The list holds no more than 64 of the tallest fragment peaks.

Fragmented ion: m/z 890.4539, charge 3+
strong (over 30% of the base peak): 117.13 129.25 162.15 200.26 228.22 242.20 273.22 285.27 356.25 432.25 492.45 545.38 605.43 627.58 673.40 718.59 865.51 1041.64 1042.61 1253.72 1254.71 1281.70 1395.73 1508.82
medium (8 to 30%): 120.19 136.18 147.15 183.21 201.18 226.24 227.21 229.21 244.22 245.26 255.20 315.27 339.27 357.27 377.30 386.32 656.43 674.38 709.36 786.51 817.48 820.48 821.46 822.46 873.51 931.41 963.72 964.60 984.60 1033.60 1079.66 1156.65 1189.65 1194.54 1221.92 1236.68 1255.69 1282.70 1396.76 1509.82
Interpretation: NLGALQFTNDDKVPN[Deamidated]GPTLQIGNNK (confidence 95%)
Mods: deamidation on N15
Elemental formula: C115H185N33O40
Calculated mass: 2668.3457 Da
Precursor mass error: -2.2 ppm
Matched intensity: 54%
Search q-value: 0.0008
Neutral mass: 2668.340 Da
What each peak is:
  273.22 y5^2
  1253.72 y12
  200.26 a2
  228.22 b2
  1254.71 y12+i
  1041.64 y10
  129.25 y1-18
  285.27 b3
  627.58 y12^2
  356.25 b4
  432.25 y4
  1042.61 y10+i
  673.40 y6
  545.38 y5
  1221.92 y23^2
  244.22 y2-17
  1189.65 b11
  120.19 F immonium
  656.43 y6-17
  984.60 y9
  1236.68 y12-17
  1156.65 y11
  147.15 y1
  339.27 b4-17
  817.48 a8
  709.36 b13^2
  963.72 y18^2
  786.51 y7

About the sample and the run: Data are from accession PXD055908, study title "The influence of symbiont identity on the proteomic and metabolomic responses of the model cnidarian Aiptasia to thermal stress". The sample material stems from Exaiptasia diaphana. Sample conditions: material: host tissue fraction (symbionts removed). For digestion, trypsin was used. Precursors were fragmented using HCD; instrument: Orbitrap Fusion Lumos. Fragment tolerance: 0.5 m/z.